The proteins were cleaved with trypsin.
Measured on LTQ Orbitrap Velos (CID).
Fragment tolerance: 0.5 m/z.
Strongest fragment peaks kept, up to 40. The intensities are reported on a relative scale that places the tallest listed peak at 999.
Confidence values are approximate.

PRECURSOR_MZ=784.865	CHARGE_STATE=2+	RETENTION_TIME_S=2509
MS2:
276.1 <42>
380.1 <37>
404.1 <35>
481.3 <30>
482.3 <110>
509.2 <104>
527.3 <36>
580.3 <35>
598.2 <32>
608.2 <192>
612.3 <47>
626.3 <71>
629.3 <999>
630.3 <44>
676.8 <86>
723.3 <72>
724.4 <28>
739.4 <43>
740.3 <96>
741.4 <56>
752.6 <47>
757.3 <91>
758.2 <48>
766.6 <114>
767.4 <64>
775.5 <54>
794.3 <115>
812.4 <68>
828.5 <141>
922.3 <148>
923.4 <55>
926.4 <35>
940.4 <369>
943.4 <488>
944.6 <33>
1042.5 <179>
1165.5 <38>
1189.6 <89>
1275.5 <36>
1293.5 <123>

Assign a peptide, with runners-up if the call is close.
- ESYFVDAQPQQKE 99%

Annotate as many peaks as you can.
y2+ at 276.1 | y3+ at 404.1 | y5+ at 629.3 | y6+ at 757.3 | y7+ at 828.5 | y8+ at 943.4 | y9+ at 1042.5 | y10+ at 1189.6 | y11++ at 676.8 | b3+ at 380.1 | b4+ at 527.3 | b5+ at 626.3 | b7+ at 812.4 | b8+ at 940.4 | b10+ at 1165.5 | b11+ at 1293.5 | y5-NH3+ at 612.3 | y6-H2O+ at 739.4 | y6-NH3+ at 740.3 | y8-NH3+ at 926.4 | b4-H2O+ at 509.2 | b5-H2O+ at 608.2 | b6-H2O+ at 723.3 | b7-H2O+ at 794.3 | b8-H2O+ at 922.3 | b11-H2O+ at 1275.5 | a5+ at 598.2 | y5+ isotope at 630.3 | b6-H2O+ isotope at 724.4 | y6+ isotope at 758.2 | y8+ isotope at 944.6

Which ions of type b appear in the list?
b3, b4, b5, b7, b8, b10 and b11.

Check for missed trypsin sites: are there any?
Yes, 1; the enzyme did not cut after K12.